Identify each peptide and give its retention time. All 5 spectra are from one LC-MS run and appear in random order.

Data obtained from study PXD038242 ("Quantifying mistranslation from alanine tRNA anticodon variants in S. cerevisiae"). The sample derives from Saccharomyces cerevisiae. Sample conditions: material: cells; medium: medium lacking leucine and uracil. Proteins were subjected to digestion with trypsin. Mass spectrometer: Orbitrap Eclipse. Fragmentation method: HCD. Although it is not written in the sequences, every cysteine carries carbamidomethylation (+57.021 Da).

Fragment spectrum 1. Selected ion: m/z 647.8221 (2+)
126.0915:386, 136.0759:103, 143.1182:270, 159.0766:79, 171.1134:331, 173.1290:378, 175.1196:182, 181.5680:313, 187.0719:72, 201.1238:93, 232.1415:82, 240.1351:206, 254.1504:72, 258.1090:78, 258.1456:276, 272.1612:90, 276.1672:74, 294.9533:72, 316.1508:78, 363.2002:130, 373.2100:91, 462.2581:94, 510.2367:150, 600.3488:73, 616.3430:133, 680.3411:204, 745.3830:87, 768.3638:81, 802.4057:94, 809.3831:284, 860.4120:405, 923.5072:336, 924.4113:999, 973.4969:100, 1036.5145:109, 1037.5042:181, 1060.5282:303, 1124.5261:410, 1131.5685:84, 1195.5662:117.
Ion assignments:
  126.0915 K(ac)-NH3 immonium
  143.1182 a2
  159.0766 int AS
  171.1134 b2
  173.1290 int SI-CO
  175.1196 y1
  201.1238 int SI
  240.1351 b3-H2O
  254.1504 int ASI-H2O
  258.1456 b3
  272.1612 int ASI
  276.1672 y2
  316.1508 int SID
  363.2002 y3
  510.2367 y4
  616.3430 y5-CH4SO
  680.3411 y5
  745.3830 y6-CH4SO
  809.3831 y6
  860.4120 y7-CH4SO
  924.4113 y7
  973.4969 y8-CH4SO
  1037.5042 y8
  1060.5282 y9-CH4SO
  1124.5261 y9
  1131.5685 y10-CH4SO
  1195.5662 y10
Proposed sequence: VASIDEK(ac)M(ox)STR
Est. probability: 99%
Eluted at 31.5 min

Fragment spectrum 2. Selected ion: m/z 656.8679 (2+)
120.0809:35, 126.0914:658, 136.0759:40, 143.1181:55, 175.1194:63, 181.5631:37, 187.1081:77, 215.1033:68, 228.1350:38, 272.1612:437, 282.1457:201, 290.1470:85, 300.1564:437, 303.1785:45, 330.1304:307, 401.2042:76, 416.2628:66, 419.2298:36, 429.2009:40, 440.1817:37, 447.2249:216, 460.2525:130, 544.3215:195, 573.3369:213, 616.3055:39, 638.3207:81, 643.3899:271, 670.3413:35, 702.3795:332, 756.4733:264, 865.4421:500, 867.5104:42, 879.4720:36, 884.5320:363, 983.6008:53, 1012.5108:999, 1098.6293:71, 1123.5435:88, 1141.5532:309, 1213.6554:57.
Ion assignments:
  175.1194 y1
  187.1081 a2
  215.1033 b2
  303.1785 y2
  330.1304 b3
  401.2042 a4
  416.2628 y3
  429.2009 b4
  544.3215 y4
  643.3899 y5
  670.3413 b6
  756.4733 y6
  867.5104 y7-NH3
  884.5320 y7
  983.6008 y8
  1098.6293 y9
  1213.6554 y10
Proposed sequence: VDDVQLVQLQR
Est. probability: 99%
Eluted at 48.8 min

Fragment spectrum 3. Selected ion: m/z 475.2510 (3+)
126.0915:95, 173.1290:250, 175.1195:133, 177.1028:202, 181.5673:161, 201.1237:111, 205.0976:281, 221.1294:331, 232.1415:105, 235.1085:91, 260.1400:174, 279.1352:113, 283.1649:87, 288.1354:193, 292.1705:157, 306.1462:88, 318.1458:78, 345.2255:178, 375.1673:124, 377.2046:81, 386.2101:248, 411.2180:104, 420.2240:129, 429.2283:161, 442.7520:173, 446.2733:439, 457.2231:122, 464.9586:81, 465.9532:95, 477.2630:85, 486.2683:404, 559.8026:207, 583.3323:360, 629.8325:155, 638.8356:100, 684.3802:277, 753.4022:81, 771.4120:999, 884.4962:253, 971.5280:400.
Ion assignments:
  173.1290 int SI-CO
  175.1195 y1
  177.1028 a2
  201.1237 int SI
  205.0976 b2
  232.1415 y2
  235.1085 int FS
  283.1649 y5-H2O(2+)
  288.1354 b3-H2O
  292.1705 y5(2+)
  306.1462 b3
  345.2255 y3
  377.2046 y7-H2O(2+)
  386.2101 y7(2+)
  442.7520 y8(2+)
  446.2733 y4
  477.2630 y9-H2O(2+)
  486.2683 y9(2+)
  559.8026 y10(2+)
  583.3323 y5
  629.8325 y12-H2O(2+)
  638.8356 y12(2+)
  684.3802 y6
  753.4022 y7-H2O
  771.4120 y7
  884.4962 y8
  971.5280 y9
Proposed sequence: FGTFSISTHTIGR
Est. probability: 99%
Eluted at 49.9 min

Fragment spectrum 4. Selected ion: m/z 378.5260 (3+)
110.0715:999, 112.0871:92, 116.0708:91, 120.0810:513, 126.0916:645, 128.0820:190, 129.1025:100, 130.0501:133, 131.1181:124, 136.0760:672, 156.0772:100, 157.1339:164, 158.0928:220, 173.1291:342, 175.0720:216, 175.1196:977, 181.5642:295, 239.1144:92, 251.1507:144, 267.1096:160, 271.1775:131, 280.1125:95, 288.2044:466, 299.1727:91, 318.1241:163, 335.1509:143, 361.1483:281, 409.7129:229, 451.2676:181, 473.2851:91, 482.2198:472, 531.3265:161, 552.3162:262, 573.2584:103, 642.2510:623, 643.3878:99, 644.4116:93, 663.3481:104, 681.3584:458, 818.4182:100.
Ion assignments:
  110.0715 H immonium
  112.0871 R-NH3 immonium
  136.0760 Y immonium
  158.0928 y1-NH3
  175.0720 a2
  175.1196 y1
  239.1144 int HE-CO
  251.1507 int LH
  267.1096 int HE
  271.1775 y2-NH3
  288.2044 y2
  409.7129 y6(2+)
  451.2676 y3
  552.3162 y4
  663.3481 y5-H2O
  681.3584 y5
  818.4182 y6
Proposed sequence: DSLHETYIR
Est. probability: 99%
Eluted at 25.7 min

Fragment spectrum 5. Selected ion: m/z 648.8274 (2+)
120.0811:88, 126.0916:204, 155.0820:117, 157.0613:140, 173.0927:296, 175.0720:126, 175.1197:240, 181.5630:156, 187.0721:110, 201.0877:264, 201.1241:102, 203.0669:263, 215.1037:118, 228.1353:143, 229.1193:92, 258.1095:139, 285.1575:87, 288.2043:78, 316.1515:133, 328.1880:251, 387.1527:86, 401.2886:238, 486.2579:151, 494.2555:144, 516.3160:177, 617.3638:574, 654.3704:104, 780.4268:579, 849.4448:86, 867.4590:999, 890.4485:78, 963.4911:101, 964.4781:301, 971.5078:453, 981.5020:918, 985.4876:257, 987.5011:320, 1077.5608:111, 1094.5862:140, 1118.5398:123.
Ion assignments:
  175.0720 a2
  175.1197 y1
  201.1241 int DL-CO
  203.0669 b2
  228.1353 int LN
  229.1193 int DL
  288.2043 y2
  316.1515 b3
  401.2886 y3
  516.3160 y4
  617.3638 y5
  780.4268 y6
  849.4448 y7-H2O
  867.4590 y7
  963.4911 y8-H2O
  964.4781 y8-NH3
  981.5020 y8
  1077.5608 y9-NH3
  1094.5862 y9
Proposed sequence: SDLNSYTDLLR
Est. probability: 99%
Eluted at 60.4 min